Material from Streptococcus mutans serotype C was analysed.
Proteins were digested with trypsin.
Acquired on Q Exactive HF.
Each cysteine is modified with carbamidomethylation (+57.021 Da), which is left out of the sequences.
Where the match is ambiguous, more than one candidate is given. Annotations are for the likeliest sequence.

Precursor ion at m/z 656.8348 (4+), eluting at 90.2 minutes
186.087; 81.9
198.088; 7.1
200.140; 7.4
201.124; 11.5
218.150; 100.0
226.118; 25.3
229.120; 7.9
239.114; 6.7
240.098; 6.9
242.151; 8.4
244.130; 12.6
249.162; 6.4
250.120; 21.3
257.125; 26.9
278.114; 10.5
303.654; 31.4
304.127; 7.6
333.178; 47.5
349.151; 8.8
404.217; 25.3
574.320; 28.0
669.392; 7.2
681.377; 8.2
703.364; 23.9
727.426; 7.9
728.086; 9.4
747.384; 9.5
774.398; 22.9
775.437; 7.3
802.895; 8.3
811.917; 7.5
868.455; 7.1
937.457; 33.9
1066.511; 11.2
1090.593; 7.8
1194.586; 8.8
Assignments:
218.150,y2
333.178,y3
404.217,y4
574.320,y6
703.364,y7
774.398,y8
937.457,y9
1066.511,y10
1194.586,y11
747.384,y14^2+
186.087,b2
257.125,b3
200.140,y2-H2O
201.124,y2-NH3
802.895,y15-NH3^2+
239.114,b3-H2O
240.098,b3-NH3
229.120,int. ID
242.151,int. LQ
244.130,int. DK
250.120,int. NY-CO
278.114,int. NY
349.151,int. ANY
Shortlist:
1. NAANYIDKLQALDKEYAEGLAN(+0.98)AK 99%
Mods: deamidation on N22
Chemical formula: C115H182N30O40
Monoisotopic mass: 2623.3130 Da
Intensity explained: 79%
Bonds covered: 12 of 23
From protein: Zinc ABC transporter substrate-binding protein AdcA (IGS65_001820, A0AAX1K462)
Species: Streptococcus mutans